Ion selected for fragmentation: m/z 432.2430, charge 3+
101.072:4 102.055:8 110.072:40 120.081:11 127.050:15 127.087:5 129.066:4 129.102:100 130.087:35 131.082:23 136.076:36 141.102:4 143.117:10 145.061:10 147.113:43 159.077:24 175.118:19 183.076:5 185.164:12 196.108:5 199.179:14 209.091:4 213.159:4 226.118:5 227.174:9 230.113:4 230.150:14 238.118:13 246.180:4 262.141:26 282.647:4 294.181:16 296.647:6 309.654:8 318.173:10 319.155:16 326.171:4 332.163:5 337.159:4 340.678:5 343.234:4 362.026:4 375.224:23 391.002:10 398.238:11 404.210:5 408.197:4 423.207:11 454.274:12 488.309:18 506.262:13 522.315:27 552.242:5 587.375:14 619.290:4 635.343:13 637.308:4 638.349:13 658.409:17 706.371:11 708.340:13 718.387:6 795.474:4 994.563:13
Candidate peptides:
* (+57.02)-DKAQHAVILDK (prob. 0.65)
* DK(+57.02)AQHAVILDK (prob. 0.05)
Precursor neutral mass: 1293.707 Da
Identified fragments, assuming the first:
101.07	imm Q
110.07	imm H
129.10	y1-H2O
130.09	y1-NH3
145.06	a1
147.11	y1
262.14	y2
319.16	b5^2
337.16	int. AQH
375.22	y3
398.24	y7^2
404.21	b7^2
408.20	int. AQHA
488.31	y4
587.38	y5
619.29	b5-H2O
637.31	b5
658.41	y6
708.34	b6
795.47	y7
994.56	y9

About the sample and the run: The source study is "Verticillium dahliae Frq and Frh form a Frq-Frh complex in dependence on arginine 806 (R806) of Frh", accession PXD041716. Taxonomy: Verticillium dahliae JR2. Mycelia grown 2 days in simulated xylem medium in light; GFP-trap pull-down; chloroform-methanol extraction; trypsin digestion with RapiGest; StageTip cleanup; LC-MS/MS on Q Exactive HF (HCD); MaxQuant/Perseus label-free analysis. Sample details: strain: JR2; material: mycelium; medium: simulated xylem medium; time: 2 days; extract: GFP pull-down eluate. The proteins underwent trypsin digestion. Recorded on Q Exactive HF. Peaks come from MaxQuant's processed lists, in which most multiply charged fragments are given as 1+.